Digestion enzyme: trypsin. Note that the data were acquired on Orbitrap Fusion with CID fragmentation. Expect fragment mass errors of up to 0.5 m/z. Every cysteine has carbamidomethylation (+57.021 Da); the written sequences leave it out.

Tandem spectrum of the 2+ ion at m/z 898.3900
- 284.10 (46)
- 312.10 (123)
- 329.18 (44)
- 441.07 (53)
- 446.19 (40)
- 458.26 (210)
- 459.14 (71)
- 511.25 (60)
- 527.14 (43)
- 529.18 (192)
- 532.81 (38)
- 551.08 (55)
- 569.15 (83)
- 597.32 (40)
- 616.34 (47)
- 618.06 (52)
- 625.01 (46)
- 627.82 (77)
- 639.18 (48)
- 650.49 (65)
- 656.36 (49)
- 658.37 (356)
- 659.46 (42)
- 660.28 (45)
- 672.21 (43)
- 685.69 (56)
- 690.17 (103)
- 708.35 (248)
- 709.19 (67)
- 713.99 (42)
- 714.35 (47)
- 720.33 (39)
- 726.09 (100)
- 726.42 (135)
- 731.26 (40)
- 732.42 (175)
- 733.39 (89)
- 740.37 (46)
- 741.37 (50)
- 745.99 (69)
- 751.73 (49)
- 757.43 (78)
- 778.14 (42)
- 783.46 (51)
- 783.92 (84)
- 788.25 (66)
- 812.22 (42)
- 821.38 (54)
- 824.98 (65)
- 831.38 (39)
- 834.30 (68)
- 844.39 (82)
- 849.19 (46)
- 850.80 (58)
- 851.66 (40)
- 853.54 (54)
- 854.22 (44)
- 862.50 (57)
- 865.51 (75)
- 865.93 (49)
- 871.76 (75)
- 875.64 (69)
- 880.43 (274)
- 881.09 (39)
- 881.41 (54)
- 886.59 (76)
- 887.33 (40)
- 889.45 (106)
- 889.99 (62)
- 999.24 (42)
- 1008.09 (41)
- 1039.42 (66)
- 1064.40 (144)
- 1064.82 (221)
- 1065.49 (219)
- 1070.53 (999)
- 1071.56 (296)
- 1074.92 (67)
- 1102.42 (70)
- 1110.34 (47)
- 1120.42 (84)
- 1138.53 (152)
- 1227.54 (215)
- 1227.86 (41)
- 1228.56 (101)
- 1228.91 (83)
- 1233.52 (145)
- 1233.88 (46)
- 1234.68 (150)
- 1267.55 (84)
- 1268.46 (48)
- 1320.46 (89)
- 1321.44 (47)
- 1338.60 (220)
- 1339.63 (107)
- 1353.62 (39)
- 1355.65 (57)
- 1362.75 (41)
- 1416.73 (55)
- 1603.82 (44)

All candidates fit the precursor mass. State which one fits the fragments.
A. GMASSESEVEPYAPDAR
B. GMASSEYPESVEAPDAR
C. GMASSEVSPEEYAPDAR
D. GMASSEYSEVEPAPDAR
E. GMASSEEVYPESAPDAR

B.

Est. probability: 0.99
Peak labels: y4 at 458.26, y5 at 529.18, y6 at 658.37, y7 at 757.43, y8 at 844.39, y10 at 1070.53, y11 at 1233.52, y12 at 1362.75, b7 at 726.42, b10 at 1039.42, b11 at 1138.53, b12 at 1267.55, b13 at 1338.60, y5-H2O at 511.25, y7-NH3 at 740.37, b4-H2O at 329.18, b7-H2O at 708.35, b11-H2O at 1120.42, parent-H2O 2+ at 889.45, y4 isotope at 459.14, y6 isotope at 659.46, b7-H2O isotope at 709.19, y10 isotope at 1071.56, b12 isotope at 1268.46, b13 isotope at 1339.63